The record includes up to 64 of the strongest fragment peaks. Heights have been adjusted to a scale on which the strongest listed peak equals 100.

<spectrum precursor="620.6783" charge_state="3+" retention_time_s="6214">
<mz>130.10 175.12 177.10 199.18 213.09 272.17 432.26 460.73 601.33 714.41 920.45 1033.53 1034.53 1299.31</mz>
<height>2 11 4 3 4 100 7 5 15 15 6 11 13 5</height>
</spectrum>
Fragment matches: 175.12 -> y1, 177.10 -> a1, 213.09 -> internal-PD, 272.17 -> y2, 432.26 -> b3, 460.73 -> b7 2+, 601.33 -> y5, 714.41 -> y6, 920.45 -> b7, 1033.53 -> b8, 1034.53 -> b8 isotope
Candidate sequences: {"(cam)-FKVPDFELLLLTDPR": "65%", "FK(cam)VPDFELLLLTDPR": "5%"}
Observed mass: 1859.013 Da

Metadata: Species of origin: Mus musculus. Sample conditions: material: soleus muscle fiber sarcoplasm, laser-microdissected; extract: tryptic digest. For digestion, trypsin was used. Instrument = Q Exactive.